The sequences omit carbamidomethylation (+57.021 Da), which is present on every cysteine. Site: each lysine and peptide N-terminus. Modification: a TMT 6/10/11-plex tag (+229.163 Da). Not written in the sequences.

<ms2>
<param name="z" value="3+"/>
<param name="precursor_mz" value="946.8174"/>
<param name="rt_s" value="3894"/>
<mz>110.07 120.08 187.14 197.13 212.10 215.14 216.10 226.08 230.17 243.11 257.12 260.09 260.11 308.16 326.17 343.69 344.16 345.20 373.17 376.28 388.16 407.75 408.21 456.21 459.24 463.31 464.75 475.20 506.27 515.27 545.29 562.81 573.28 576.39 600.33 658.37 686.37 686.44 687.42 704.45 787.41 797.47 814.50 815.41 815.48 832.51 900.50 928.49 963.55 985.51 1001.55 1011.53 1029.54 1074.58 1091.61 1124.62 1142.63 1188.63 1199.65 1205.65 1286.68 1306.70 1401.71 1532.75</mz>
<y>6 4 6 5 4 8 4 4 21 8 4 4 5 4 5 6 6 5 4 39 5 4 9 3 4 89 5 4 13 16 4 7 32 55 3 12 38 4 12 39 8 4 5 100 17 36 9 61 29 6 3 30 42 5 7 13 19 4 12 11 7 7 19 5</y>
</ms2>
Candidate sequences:
1. DNNIEITLGSDMTNQMQQLSK (confidence 0.99)
PTMs: only the fixed ones
Chemical formula: C112[13C]8H202N30[15N]2O42S2
Calculated monoisotopic mass: 2837.4305 Da
Bond coverage: 20 of 20
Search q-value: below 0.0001
Taxon: Mus musculus
Annotation: 187.14 [internal-IT-CO], 197.13 [internal-IT-H2O], 215.14 [internal-IT], 216.10 [internal-TN], 230.17 [whole tag], 243.11 [internal-NQ], 257.12 [internal-QQ], 260.09 [internal-GSD], 260.11 [internal-QM], 344.16 [internal-TNQ], 345.20 [b1], 373.17 [internal-LGSD], 376.28 [y1], 388.16 [internal-QMQ], 407.75 [y5-H2O^2], 459.24 [b2], 463.31 [y2], 475.20 [internal-MTNQ], 545.29 [a3], 573.28 [b3], 576.39 [y3], 658.37 [a4], 686.37 [b4], 686.44 [y4-H2O], 687.42 [y4-NH3], 704.45 [y4], 787.41 [a5], 814.50 [y5-H2O], 815.41 [b5], 815.48 [y5-NH3], 832.51 [y5], 900.50 [a6], 928.49 [b6], 963.55 [y6], 1001.55 [a7], 1011.53 [b7-H2O], 1029.54 [b7], 1074.58 [y7-NH3], 1091.61 [y7], 1124.62 [b8-H2O], 1142.63 [b8], 1188.63 [y8-NH3], 1199.65 [b9], 1205.65 [y8], 1286.68 [b10], 1306.70 [y9], 1401.71 [b11], 1532.75 [b12]

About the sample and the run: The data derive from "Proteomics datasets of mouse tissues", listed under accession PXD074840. organism=Mus musculus. The sample: strain: C57BL/6N; sex: male and female mixed in TMT set. The peptides come from proteins digested with trypsin. Spectra were recorded on Orbitrap Exploris 240 using HCD fragmentation.